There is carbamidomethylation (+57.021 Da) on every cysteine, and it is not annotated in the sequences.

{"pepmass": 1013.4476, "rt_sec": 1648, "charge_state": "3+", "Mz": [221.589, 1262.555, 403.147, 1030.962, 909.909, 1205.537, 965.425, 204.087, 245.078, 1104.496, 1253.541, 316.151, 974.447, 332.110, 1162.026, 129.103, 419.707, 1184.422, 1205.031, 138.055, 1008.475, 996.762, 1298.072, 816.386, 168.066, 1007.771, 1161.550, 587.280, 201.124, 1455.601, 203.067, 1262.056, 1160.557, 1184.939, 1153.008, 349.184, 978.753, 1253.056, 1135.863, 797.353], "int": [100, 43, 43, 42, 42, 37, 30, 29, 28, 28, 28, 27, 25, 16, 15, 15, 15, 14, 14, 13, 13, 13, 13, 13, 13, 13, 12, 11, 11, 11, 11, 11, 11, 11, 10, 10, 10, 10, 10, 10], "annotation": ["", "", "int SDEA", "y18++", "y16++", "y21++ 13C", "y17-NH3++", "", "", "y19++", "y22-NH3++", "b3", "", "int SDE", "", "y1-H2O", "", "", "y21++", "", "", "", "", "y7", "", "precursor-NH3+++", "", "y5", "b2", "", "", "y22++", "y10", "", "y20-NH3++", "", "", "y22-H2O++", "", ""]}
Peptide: ISDEANSNFNQGTENEQSKETQSHESK (confidence 90%)
Modified residues: none | Chemical formula: C121H188N38O54 | Calculated monoisotopic mass: 3037.3133 Da | Precursor mass error: +2.5 ppm | Protein's organism: Homo sapiens | Measured neutral mass: 3037.321 Da | Order taken from the database: I1-S2, E4-A5, S7-N8, N10-Q11, G12-Q17, S18-E20, T21-Q22, S23-K27

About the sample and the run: In terms of species, the sample is from Homo sapiens. Sample details: material: kidney tissue; method: LC-MS/MS, Q Exactive HF. Protein cleavage by trypsin. Spectra were acquired by HCD fragmentation.